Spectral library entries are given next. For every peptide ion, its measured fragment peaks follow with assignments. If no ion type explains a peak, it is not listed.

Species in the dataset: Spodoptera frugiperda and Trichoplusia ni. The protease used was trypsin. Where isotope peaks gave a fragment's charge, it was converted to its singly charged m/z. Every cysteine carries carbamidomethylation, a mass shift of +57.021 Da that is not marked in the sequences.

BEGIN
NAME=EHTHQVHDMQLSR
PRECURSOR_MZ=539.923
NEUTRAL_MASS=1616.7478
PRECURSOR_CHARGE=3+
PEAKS
1617.756 / 49 = p;
1488.716 / 31 = y12;
1351.655 / 70 = y11;
1333.637 / 17 = y11-H2O;
1250.608 / 55 = y10;
1113.550 / 27 = y9;
1096.526 / 18 = y9-NH3;
985.489 / 32 = y8;
966.420 / 27 = b8-H2O;
886.422 / 100 = y7;
851.389 / 11 = b7-H2O;
749.362 / 87 = y6;
732.334 / 11 = b6;
714.331 / 20 = b6-H2O;
634.336 / 47 = y5;
615.264 / 15 = b5-H2O;
557.276 / 7 = y9 2+;
548.274 / 12 = y9-H2O 2+;
503.294 / 17 = y4;
487.205 / 8 = b4-H2O;
375.235 / 9 = y3;
367.171 / 10 = internal THQ;
350.145 / 13 = b3-H2O;
267.109 / 39 = b2;
266.125 / 9 = internal HQ;
262.151 / 7 = y2;
249.099 / 31 = b2-H2O;
239.114 / 19 = a2;
175.118 / 8 = y1
END
Assignment confidence: almost certain

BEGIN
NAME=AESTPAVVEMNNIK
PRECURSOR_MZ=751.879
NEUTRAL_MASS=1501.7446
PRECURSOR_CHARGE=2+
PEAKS
1302.675 / 9 = y12;
1114.591 / 100 = y10;
1097.583 / 4 = y10-NH3;
1017.544 / 23 = y9;
946.501 / 25 = y8;
929.470 / 2 = y8-NH3;
847.437 / 42 = y7;
748.365 / 25 = y6;
619.329 / 10 = y5;
488.286 / 3 = y4;
371.156 / 15 = b4-H2O;
288.122 / 3 = b3;
270.109 / 19 = b3-H2O;
268.165 / 11 = internal PAV;
229.095 / 2 = internal NN;
201.087 / 26 = b2;
173.093 / 18 = a2;
169.097 / 12 = internal PA;
141.103 / 3 = internal PA-CO
END
Assignment confidence: almost certain

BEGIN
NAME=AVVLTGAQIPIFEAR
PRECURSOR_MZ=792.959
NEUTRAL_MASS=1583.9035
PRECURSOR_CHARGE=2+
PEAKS
1315.740 / 12 = y12;
1202.650 / 86 = y11;
1101.603 / 100 = y10;
1044.584 / 12 = y9;
973.547 / 18 = y8;
732.404 / 56 = y6;
270.183 / 14 = b3;
171.113 / 16 = b2;
120.080 / 45 = imm(F)
END
Assignment confidence: almost certain

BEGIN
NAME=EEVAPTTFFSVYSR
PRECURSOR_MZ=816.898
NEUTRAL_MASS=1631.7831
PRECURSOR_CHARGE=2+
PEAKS
1374.707 / 3 = y12;
1275.636 / 23 = y11;
1204.601 / 100 = y10;
1186.580 / 8 = y10-H2O;
1107.552 / 11 = y9;
1006.495 / 14 = y8;
905.453 / 10 = y7;
758.382 / 10 = y6;
611.315 / 7 = y5;
429.205 / 2 = b4;
425.217 / 2 = y3;
358.163 / 10 = b3;
340.151 / 12 = b3-H2O;
300.157 / 2 = internal EVA;
282.146 / 3 = internal EVA-H2O;
259.093 / 23 = b2;
241.082 / 5 = b2-H2O;
231.097 / 7 = a2;
199.108 / 2 = internal PT;
175.119 / 2 = y1;
171.113 / 2 = internal VA
END
Assignment confidence: almost certain

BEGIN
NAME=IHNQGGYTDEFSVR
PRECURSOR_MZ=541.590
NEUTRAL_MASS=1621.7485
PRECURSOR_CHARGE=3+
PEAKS
853.405 / 63 = y7;
770.359 / 38 = b7;
752.358 / 100 = y6;
742.364 / 15 = a7;
637.330 / 55 = y5;
619.321 / 7 = y5-H2O;
607.299 / 49 = b6;
590.275 / 7 = b6-NH3;
508.288 / 68 = y4;
365.196 / 5 = b3;
361.220 / 42 = y3;
251.151 / 24 = b2;
245.076 / 7 = internal DE;
217.083 / 17 = internal TD;
175.119 / 19 = y1;
136.076 / 71 = imm(Y);
120.081 / 14 = imm(F)
END
Assignment confidence: almost certain